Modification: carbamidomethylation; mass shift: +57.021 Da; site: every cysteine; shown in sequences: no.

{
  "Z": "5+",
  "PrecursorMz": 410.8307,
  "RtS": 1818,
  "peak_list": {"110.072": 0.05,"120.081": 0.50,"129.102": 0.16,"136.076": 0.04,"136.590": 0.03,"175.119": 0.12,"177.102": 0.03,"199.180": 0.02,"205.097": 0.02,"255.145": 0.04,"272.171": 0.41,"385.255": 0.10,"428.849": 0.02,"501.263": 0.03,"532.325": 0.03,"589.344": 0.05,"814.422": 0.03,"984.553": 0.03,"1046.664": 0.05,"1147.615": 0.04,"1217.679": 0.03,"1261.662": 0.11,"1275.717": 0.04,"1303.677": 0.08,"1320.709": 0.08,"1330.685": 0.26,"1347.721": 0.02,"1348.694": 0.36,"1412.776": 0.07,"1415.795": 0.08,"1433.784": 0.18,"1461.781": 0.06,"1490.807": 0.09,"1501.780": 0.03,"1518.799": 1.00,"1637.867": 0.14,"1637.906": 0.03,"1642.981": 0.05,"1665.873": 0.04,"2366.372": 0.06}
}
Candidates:
* SHRKFSAPRHGSLGFLPR | strong
Mods: none
Molecular formula: C92H144N32O22
Theoretical neutral mass: 2049.1133 Da
Precursor error: +1.9 ppm
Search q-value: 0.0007
Source protein: Large ribosomal subunit protein uL3 (Rpl3, P27659)
Organism: Mus musculus
Neutral mass: 2049.117 Da
Marked peaks:
H immonium 110.072
F immonium 120.081
y2(2+) 136.590
y1 175.119
int. GF-CO 177.102
int. GF 205.097
y2-NH3 255.145
y2 272.171
y3 385.255
y4 532.325
y5 589.344
b7 814.422
b11 1261.662
b12-H2O 1330.685
b12 1348.694
a13 1433.784
b13 1461.781
a14 1490.807
b14-NH3 1501.780
b14 1518.799
a15 1637.867
b15 1665.873

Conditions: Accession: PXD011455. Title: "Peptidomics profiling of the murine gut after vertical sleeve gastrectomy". Organism of origin: Mus musculus. The sample: extract: 80% acetonitrile supernatant, HLB solid phase extraction, reduced and alkylated peptides. The peptides were analyzed without enzymatic digestion. What were the spectra measured on? Q Exactive.